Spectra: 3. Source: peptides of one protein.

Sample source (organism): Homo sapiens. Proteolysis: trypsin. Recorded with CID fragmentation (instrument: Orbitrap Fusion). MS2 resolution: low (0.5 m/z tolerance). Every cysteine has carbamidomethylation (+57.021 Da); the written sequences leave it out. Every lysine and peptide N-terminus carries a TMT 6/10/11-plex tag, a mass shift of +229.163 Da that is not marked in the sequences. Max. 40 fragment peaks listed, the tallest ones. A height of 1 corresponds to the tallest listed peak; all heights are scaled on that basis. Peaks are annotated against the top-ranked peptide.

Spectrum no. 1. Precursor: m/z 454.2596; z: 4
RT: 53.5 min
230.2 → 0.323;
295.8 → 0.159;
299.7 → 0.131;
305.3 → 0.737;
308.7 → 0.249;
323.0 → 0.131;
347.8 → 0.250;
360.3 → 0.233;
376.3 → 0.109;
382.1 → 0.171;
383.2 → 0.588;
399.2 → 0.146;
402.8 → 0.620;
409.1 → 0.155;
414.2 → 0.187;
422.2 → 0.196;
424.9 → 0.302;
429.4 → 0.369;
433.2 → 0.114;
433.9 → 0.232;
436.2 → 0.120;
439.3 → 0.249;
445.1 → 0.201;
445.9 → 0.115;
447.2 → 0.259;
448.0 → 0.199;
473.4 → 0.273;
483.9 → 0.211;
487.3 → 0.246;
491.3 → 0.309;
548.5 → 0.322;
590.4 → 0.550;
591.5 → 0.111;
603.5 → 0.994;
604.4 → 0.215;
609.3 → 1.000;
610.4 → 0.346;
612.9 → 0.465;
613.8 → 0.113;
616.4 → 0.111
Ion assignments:
399.2 → y3+
609.3 → y5+
305.3 → y5++
483.9 → y6++
548.5 → y7++
612.9 → y8++
491.3 → b3+
590.4 → b4+
424.9 → b6++
603.5 → b7++
473.4 → b3-H2O+
376.3 → a2+
591.5 → b4+ 13C
610.4 → y5+ 13C
Match: SSSVEEKPLSHR (very high)

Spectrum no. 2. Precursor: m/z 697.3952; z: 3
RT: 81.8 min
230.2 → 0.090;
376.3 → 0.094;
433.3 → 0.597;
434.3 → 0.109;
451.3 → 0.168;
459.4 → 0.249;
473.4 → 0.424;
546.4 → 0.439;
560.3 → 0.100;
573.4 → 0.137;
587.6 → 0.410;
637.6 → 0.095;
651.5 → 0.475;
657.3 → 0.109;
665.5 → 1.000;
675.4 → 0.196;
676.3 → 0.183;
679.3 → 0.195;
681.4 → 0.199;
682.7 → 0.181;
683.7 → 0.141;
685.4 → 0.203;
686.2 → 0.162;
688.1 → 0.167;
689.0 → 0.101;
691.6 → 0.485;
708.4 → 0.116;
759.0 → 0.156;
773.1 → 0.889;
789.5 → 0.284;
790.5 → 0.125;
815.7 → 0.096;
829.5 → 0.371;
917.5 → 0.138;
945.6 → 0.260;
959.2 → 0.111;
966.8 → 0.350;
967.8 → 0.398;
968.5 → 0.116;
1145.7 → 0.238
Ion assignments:
376.3 → y1+
433.3 → y2+
546.4 → y3+
675.4 → y4+
789.5 → y5+
917.5 → y6+
459.4 → y6++
1145.7 → y8+
573.4 → y8++
945.6 → b4+
473.4 → b4++
651.5 → b7++
708.4 → b8++
773.1 → b9++
829.5 → b10++
587.6 → b6++ or b1+
691.6 → parent-H2O+++
434.3 → y2+ 13C
790.5 → y5+ 13C
Match: KCPTPMQNEIGK (very high)

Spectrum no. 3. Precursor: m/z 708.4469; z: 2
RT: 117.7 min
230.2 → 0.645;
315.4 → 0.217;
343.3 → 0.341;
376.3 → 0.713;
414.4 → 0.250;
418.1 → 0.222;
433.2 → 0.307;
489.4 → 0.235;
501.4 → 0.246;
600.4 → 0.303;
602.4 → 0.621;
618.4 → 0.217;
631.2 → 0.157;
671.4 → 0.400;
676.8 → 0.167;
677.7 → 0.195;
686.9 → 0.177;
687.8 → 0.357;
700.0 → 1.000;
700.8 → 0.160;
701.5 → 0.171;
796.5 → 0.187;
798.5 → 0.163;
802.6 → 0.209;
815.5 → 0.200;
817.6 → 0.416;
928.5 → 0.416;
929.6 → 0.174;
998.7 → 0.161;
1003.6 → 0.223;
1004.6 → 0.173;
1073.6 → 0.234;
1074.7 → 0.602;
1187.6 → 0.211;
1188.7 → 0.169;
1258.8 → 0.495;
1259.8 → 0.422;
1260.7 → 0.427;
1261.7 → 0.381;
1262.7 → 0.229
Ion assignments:
376.3 → y1+
602.4 → y3+
802.6 → y5+
1073.6 → y8+
343.3 → b1+
701.5 → b5+
796.5 → b6-H2O+
315.4 → a1+
Match: ILSASLPEK (high)

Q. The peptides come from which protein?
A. Serine/threonine-protein phosphatase 2A regulatory subunit B'' subunit alpha (PPP2R3A, Q06190).

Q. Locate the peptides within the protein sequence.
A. SSSVEEKPLSHR (179-190), KCPTPMQNEIGK (460-471), ILSASLPEK (1132-1140).

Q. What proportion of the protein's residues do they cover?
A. 3% of the sequence (33 out of 1150 residues).